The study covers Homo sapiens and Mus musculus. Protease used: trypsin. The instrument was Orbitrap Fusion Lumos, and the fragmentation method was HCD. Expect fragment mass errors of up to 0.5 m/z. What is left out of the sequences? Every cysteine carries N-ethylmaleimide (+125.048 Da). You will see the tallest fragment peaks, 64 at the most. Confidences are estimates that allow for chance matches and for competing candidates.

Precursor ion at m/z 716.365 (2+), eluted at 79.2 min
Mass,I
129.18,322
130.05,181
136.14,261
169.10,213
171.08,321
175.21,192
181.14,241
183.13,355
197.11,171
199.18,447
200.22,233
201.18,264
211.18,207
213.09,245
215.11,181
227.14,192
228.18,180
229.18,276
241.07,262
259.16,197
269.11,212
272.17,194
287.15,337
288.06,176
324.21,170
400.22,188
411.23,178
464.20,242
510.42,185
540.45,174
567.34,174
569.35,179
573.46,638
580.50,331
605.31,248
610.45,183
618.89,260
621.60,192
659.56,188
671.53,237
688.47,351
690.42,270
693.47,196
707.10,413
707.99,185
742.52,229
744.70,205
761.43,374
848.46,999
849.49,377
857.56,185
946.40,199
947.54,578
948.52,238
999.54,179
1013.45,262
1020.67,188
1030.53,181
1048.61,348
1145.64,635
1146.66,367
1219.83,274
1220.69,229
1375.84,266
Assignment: (ac)-EDPTVSALLTSEK
Reliability: 80%
Interpreted peaks:
464.20  y4
690.42  y6
761.43  y7
848.46  y8
947.54  y9
1048.61  y10
1145.64  y11
573.46  y11++
287.15  b2
129.18  y1-H2O
1030.53  y10-H2O
269.11  b2-H2O
259.16  a2 or y2-NH3
707.10  p-H2O++
849.49  y8 isotope
948.52  y9 isotope
1146.66  y11 isotope